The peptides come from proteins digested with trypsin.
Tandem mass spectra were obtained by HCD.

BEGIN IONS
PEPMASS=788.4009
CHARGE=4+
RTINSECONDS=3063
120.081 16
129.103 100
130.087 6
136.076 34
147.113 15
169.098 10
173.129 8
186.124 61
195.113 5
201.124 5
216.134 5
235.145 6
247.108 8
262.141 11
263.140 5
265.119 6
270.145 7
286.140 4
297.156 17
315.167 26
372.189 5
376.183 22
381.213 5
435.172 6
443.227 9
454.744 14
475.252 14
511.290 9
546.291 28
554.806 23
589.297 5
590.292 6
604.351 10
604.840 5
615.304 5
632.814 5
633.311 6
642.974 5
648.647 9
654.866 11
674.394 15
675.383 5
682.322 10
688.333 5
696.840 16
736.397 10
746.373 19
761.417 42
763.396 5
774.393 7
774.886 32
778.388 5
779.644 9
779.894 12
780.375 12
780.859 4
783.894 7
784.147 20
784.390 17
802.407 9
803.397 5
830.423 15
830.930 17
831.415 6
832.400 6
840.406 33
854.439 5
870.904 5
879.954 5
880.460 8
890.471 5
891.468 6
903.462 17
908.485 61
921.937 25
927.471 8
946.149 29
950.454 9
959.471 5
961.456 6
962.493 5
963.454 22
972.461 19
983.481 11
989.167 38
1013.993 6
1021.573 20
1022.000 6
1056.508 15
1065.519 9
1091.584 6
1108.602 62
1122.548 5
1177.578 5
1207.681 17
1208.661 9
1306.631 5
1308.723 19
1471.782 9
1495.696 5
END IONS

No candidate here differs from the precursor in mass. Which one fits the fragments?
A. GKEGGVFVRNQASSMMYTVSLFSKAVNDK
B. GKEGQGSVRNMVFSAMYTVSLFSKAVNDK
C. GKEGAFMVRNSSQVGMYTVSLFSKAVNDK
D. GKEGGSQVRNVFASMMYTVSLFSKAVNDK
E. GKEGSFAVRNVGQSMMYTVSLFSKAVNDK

The answer is C, GKEGAFMVRNSSQVGMYTVSLFSKAVNDK.

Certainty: very high, 99%
Ions assigned: 120.08: immonium F | 129.10: y1-H2O | 130.09: y1-NH3 | 136.08: immonium Y | 147.11: y1 | 169.10: b2-NH3 | 173.13: internal TV-CO | 186.12: b2 | 201.12: internal TV | 216.13: internal SK | 247.11: internal YT-H2O | 262.14: y2 | 265.12: internal YT | 297.16: b3-H2O | 315.17: b3 | 372.19: b4 | 376.18: y3 | 381.21: y7(2+) | 443.23: b5 | 454.74: y8(2+) | 475.25: y4 | 511.29: y9(2+) | 546.29: y5 | 554.81: y10(2+) | 589.30: b11(2+) | 590.29: b6 | 632.81: b12(2+) | 633.31: b12(2+) iso1 | 648.65: b18(3+) | 654.87: y12(2+) | 674.39: y6 | 688.33: b13-NH3(2+) | 696.84: b13(2+) | 736.40: y13(2+) | 746.37: b14(2+) | 761.42: y7 | 774.89: b15(2+) | 783.89: parent-H2O(4+) | 784.15: parent-NH3(4+) | 802.41: b8-H2O | 830.42: y15(2+) | 830.93: y15(2+) iso1 | 840.41: b16(2+) | 854.44: y23(3+) | 879.95: y16(2+) | 880.46: y16(2+) iso1 | 890.47: y8-H2O | 891.47: y8-NH3 | 903.46: y24(3+) | 908.49: y8 | 921.94: b17(2+) | 946.15: y26(3+) | 959.47: b9-NH3 | 963.45: b18-H2O(2+) | 972.46: b18(2+) | 989.17: y27(3+) | 1021.57: y9 | 1022.00: b19(2+) | 1056.51: b20-H2O(2+) | 1065.52: b20(2+) | 1091.58: y10-NH3 | 1108.60: y10 | 1177.58: b11 | 1207.68: y11 | 1308.72: y12 | 1471.78: y13